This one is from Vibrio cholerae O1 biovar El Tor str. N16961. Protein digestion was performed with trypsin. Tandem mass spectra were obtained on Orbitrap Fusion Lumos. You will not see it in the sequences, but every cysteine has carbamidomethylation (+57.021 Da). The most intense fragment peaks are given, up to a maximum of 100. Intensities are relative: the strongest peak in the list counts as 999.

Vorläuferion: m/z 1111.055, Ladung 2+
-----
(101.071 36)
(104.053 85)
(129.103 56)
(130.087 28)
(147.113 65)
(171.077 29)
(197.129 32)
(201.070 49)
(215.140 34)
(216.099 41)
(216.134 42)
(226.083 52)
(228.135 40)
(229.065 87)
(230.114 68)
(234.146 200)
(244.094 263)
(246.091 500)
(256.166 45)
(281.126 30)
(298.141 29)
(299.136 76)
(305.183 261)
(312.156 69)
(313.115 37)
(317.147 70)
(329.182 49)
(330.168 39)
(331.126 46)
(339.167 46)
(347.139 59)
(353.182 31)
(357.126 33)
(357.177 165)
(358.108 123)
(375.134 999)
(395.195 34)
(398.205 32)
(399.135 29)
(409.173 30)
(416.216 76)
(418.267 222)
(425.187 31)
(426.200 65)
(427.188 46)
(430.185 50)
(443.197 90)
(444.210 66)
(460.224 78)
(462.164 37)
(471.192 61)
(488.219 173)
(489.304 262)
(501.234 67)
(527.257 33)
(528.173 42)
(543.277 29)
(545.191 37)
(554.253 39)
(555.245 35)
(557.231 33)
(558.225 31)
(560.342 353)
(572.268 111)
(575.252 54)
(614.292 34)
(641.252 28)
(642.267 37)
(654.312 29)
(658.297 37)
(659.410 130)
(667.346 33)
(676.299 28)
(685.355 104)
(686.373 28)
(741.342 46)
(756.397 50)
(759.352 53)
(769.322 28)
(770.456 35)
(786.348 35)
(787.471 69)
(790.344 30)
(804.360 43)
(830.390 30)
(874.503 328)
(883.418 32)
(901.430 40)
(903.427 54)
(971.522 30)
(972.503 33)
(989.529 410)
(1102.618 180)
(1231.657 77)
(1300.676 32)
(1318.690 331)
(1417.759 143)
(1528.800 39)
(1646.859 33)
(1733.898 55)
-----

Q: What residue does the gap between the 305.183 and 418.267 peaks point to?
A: The gap equals 113.084 and corresponds to leucine or isoleucine (L/I), which has a residue mass of 113.084.

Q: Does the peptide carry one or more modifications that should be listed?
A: Yes. Modification(s): deamidation on N12.

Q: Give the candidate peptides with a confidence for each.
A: MNEISTQVSELN[Deamidated]SQVAALASK (confidence 99%)

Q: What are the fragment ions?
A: 375.134: b3, 246.091: b2, 989.529: y10, 560.342: y6, 1318.690: y13, 874.503: y9, 244.094: int(NE), 489.304: y5, 305.183: y3, 418.267: y4, 234.146: y2, 1102.618: y11, 488.219: b4, 357.177: int(NEI), 1417.759: y14, 659.410: y7, 358.108: b3-NH3, 229.065: b2-NH3, 104.053: Imm-M, 460.224: a4, 1231.657: y12, 416.216: int(STQV), 299.136: int(STQ-H2O), 317.147: int(STQ), 312.156: int(EIS-H2O), 787.471: y8, 230.114: int(TQ), 444.210: int(NEIS), 147.113: y1, 471.192: b4-NH3, 347.139: a3, 129.103: y1-H2O, 1733.898: y17, 575.252: b5, 903.427: b8, 226.083: int(NE-H2O), 329.182: int(TQV), 331.126: int(N[Deamidated]SQ), 339.167: int(NEI-H2O), 256.166: int(AAL), 804.360: b7, 216.134: y2-H2O, 216.099: int(SQ), 228.135: int(QV), 330.168: int(EIS), 1528.800: y15-NH3, 313.115: int(N[Deamidated]SQ-H2O), 101.071: Imm-Q, 786.348: b7-H2O, 1646.859: y16, 972.503: y10-NH3, 357.126: b3-H2O, 1300.676: y13-H2O, 558.225: b5-NH3, 971.522: y10-H2O, 130.087: y1-NH3, 676.299: b6

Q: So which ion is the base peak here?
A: For m/z 375.134, the assignment is b3: the first 3 residues (MNE), charge 1+.

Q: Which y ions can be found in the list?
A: y1, y2, y3, y4, y5, y6, y7, y8, y9, y10, y11, y12, y13, y14, y16 and y17.

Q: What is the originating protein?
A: Major outer membrane lipoprotein Lpp (lpp, Q9KNA6), residues 68 to 88.

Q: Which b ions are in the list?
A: b2, b3, b4, b5, b6, b7 and b8.